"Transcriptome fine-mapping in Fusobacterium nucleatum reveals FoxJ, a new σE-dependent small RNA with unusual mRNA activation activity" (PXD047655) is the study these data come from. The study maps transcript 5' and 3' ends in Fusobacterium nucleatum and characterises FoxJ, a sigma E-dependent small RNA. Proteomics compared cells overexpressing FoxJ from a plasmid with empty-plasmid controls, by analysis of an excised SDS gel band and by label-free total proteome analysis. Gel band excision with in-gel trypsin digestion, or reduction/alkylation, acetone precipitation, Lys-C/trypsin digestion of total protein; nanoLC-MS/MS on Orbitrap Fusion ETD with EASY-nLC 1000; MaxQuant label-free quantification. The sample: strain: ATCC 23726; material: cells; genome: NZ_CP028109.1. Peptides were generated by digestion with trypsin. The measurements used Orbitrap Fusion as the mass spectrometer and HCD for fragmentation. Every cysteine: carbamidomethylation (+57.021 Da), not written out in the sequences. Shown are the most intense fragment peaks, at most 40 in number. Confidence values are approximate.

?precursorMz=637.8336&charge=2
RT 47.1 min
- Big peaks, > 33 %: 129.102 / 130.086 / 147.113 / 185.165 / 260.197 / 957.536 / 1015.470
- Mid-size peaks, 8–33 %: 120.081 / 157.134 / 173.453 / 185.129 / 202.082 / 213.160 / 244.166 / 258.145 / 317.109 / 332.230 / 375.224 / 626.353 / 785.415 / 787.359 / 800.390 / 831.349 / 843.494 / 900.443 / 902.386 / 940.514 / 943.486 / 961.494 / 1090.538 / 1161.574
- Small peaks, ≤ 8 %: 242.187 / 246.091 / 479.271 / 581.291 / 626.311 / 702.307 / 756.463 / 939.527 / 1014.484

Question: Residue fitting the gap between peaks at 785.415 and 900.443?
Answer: The difference is 115.028, which corresponds to asparagine (N) with deamidation, residue mass 115.027.

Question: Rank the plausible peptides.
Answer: IAESLRDN[Deamidated]DIK
ID confidence: near certain, 99%

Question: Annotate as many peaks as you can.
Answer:
ion	m/z
y1	147.113
y2	260.197
y3	375.224
y8	961.494
y9	1090.538
y10	1161.574
y10++	581.291
b2	185.129
b7	785.415
b8	900.443
b9	1015.470
y1-H2O	129.102
y1-NH3	130.086
y2-H2O	242.187
y8-H2O	943.486
a2	157.134

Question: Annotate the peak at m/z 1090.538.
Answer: The signal at m/z 1090.538 corresponds to y9, namely the last 9 residues (ESLRDNDIK), charge 1+.

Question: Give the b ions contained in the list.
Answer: b2, b7, b8 and b9.

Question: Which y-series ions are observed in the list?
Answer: y1, y2, y3, y8, y9 and y10.

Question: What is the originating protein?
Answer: Histidine--tRNA ligase (hisS, Q8RGJ5), residues 342 to 352.